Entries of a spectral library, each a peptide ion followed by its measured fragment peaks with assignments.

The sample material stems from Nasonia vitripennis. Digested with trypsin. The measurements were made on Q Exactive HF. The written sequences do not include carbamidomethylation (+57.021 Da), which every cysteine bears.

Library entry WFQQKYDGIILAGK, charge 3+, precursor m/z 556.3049
[120.081,975] imm F|[129.066,104] int. AG|[129.102,1000] y1-H2O|[130.065,343]
[130.086,239] y1-NH3|[132.080,181]|[136.075,911] imm Y|[147.112,328] y1
[159.091,744] imm W|[170.060,635]|[173.128,227]|[175.118,276]
[183.148,120]|[185.164,146]|[186.124,122] y2-H2O|[187.107,86] y2-NH3
[187.144,161]|[197.128,135]|[199.180,206] int. II-CO|[200.139,96]
[201.122,152]|[204.134,382] y2|[215.138,171]|[219.149,207]
[221.128,119]|[227.177,146] int. II|[234.127,91]|[240.133,105]
[244.165,106]|[249.122,106]|[274.187,461]|[275.168,325] y3
[283.143,195]|[289.132,281]|[306.159,191] a2|[317.126,92]
[388.254,336] y4|[430.733,193]|[442.274,138]|[479.260,942]
[490.218,83] b7-NH3²⁺|[501.338,259] y5|[512.290,114]|[547.274,107]
[584.848,90]|[585.333,125]|[594.841,86]|[638.311,85]
[654.807,119]|[658.367,140] y12-H2O²⁺|[658.869,267]|[671.446,176] y7
[684.331,362]|[732.385,142] b12²⁺|[740.908,187] y13²⁺|[772.446,152]
[786.472,200] y8|[789.452,106]|[860.459,253]|[871.505,95]
[886.448,93]|[949.540,166] y9|[957.507,89]|[958.539,107]
Assignment confidence: 0.99

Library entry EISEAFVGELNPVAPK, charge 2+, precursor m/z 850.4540
[120.081,353] imm F|[129.102,486] y1-H2O|[130.086,78] y1-NH3|[136.075,319]
[147.113,139] y1|[159.091,91]|[169.133,101] int. PV-CO|[175.118,184]
[183.149,87]|[185.128,94]|[197.127,135] int. PV|[199.072,116] int. SE-H2O
[199.180,93]|[201.123,119] int. IS|[212.102,107] int. NP|[215.139,369] a2
[217.081,168] int. SE|[225.123,77] b2-H2O|[226.154,78] y2-H2O|[228.133,102] int. LN
[243.132,133] b2|[244.165,434] y2|[251.149,151]|[268.163,76] int. PVA
[288.118,356] int. SEA|[299.172,126]|[312.153,155] b3-H2O|[315.202,215] y3
[398.217,168]|[417.165,110]|[441.196,130] b4-H2O|[511.322,388] y5
[512.232,181] b5-H2O|[516.238,89]|[530.242,107] b5|[541.334,445]
[542.345,118]|[625.370,116] y6|[653.364,89]|[659.298,109] b6-H2O
[681.359,123]|[707.326,301]|[738.445,113] y7|[771.406,114]
[780.441,128]|[854.405,79]|[862.402,210]|[863.532,191]
[867.483,94] y8|[924.512,1000] y9|[927.486,144]|[948.476,76]
[984.556,87]|[1023.585,425] y10|[1038.507,86]|[1051.571,77]
[1114.537,80]|[1115.546,141]|[1170.648,398] y11|[1241.687,219] y12
[1273.625,77]|[1387.761,81]|[1457.759,128] y14|[1458.733,78]
Assignment confidence: 0.90

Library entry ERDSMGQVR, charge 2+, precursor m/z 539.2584
[84.045,42] imm E-H2O|[84.081,358]|[86.097,116]|[102.055,69] a1
[110.071,184]|[129.092,47]|[129.102,1000]|[130.086,308]
[136.076,210]|[143.081,46]|[147.113,584]|[173.128,59]
[175.119,427] y1|[191.085,44]|[225.097,58]|[226.081,57]
[228.097,123]|[242.186,58]|[246.108,59]|[257.161,46] y2-NH3
[269.124,61] b2-NH3|[272.171,103]|[275.207,54]|[286.149,50] b2
[300.061,50]|[301.060,123]|[302.059,54]|[302.505,75]
[303.177,52]|[306.158,56]|[317.145,45]|[347.191,43]
[388.292,62]|[401.178,68] b3|[413.702,125]|[415.700,43]
[417.219,48]|[418.035,44]|[424.703,237]|[445.702,242]
[452.733,153]|[459.264,69] y4|[474.736,273] y8²⁺|[506.760,45]
[522.229,112]|[529.287,402]|[530.250,458] precursor-H2O²⁺|[590.309,45] y5
[633.363,59]|[649.300,122]|[670.281,47]|[677.339,161] y6
[688.294,54]|[689.338,146]|[717.379,50]|[730.335,137]
[753.336,65]|[762.404,47]|[783.360,42]|[792.362,119] y7
[801.373,54]|[804.326,45] b7|[833.430,53]|[930.417,123]
Assignment confidence: 0.99

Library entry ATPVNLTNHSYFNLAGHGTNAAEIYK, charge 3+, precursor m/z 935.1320
[197.127,165]|[244.164,132]|[252.133,182] b3-H2O|[292.163,80] y2-H2O
[310.175,816] y2|[311.173,360]|[346.138,69]|[423.255,176] y3
[457.241,206]|[461.163,201]|[473.267,82]|[479.175,301]
[552.280,272] y10²⁺|[558.291,345]|[580.782,129] y11²⁺|[608.230,325]
[616.303,175] y12²⁺|[626.238,168]|[644.301,165]|[673.319,77] b12²⁺
[789.305,138]|[812.391,185]|[812.714,115]|[820.382,147]
[833.397,71]|[849.388,70]|[871.757,191]|[872.107,256]
[872.431,390]|[877.773,1000]|[910.453,72] b17-H2O²⁺|[911.436,79]
[917.394,184]|[920.433,150]|[926.458,161]|[926.943,76]
[928.445,177] y17²⁺|[929.120,138] precursor-H2O³⁺|[929.455,339] precursor-NH3³⁺|[930.443,143]
[966.484,543] y9|[996.972,132] y18²⁺|[997.465,222]|[1049.486,72]
[1054.494,167]|[1096.057,425]|[1096.538,448]|[1103.540,137] y10
[1104.542,301] y20²⁺|[1105.029,636]|[1106.007,251]|[1152.553,71] y21-NH3²⁺
[1160.573,517] y11|[1161.055,164] y21²⁺|[1164.537,81]|[1191.051,179] b23²⁺
[1210.569,80]|[1218.083,192] y22²⁺|[1218.583,454] y22²⁺+i|[1220.572,207]
[1231.586,194] y12|[1243.585,77]|[1316.138,233] y24²⁺|[1338.751,109]
Assignment confidence: 0.99

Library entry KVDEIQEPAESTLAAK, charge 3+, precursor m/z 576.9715
[120.081,442]|[129.065,82]|[129.102,1000] y1-H2O|[130.086,256] y1-NH3
[136.076,794]|[141.102,96]|[143.081,87]|[143.117,111]
[147.112,468] y1|[169.097,109]|[173.128,92]|[175.118,186]
[187.143,100]|[192.101,151]|[193.096,132]|[199.180,221]
[200.139,140] y2-H2O|[201.123,96] y2-NH3|[215.139,104]|[218.150,121] y2
[227.175,83]|[233.164,82]|[234.145,164]|[237.122,126]
[241.081,89]|[244.165,88]|[249.123,147]|[258.106,81]
[272.171,86]|[298.139,86] int. EPA|[299.137,75]|[347.227,104]
[355.067,87]|[356.192,80]|[404.217,112]|[432.697,109]
[444.244,343] y9²⁺|[462.257,80]|[472.239,148] b4|[518.280,97]
[557.325,76] a5|[567.795,85]|[568.309,99]|[585.325,255] b5
[590.349,244] y6|[649.358,79]|[667.303,107]|[713.385,156] b6
[714.375,76]|[719.396,222] y7|[720.389,79]|[739.362,76]
[762.402,81]|[790.431,225] y8|[800.400,78]|[807.423,286]
[842.422,219] b7|[859.427,102]|[864.387,105]|[887.482,410] y9
[920.505,109]|[924.407,79]|[925.410,218]|[1007.538,85]
Assignment confidence: 0.99